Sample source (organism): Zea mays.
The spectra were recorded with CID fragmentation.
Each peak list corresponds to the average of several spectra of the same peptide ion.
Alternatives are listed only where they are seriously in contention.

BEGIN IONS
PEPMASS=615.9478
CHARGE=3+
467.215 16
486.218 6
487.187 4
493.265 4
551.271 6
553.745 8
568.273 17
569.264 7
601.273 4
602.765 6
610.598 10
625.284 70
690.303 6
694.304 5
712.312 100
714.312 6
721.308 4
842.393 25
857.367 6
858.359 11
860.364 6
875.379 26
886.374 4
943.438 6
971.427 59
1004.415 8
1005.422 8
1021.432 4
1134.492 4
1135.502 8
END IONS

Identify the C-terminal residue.
Arginine, R.

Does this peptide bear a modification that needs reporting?
No, nothing to report.

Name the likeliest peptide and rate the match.
IEIHGYEEYSGTEYR
Probability correct: 99%

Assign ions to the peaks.
467.215 is y3 | 568.273 is y4 | 625.284 is y5 | 712.312 is y6 | 875.379 is y7 | 1004.415 is y8 | 493.265 is b4 | 842.393 is b7 | 971.427 is b8 | 486.218 is b8(2+) | 1134.492 is b9 | 690.303 is b12(2+) | 694.304 is y6-18 | 857.367 is y7-18 | 858.359 is y7-17 | 943.438 is a8 | 487.187 is int. HGYE | 1005.422 is y8 M+1

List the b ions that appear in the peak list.
b4, b7, b8, b9 and b12.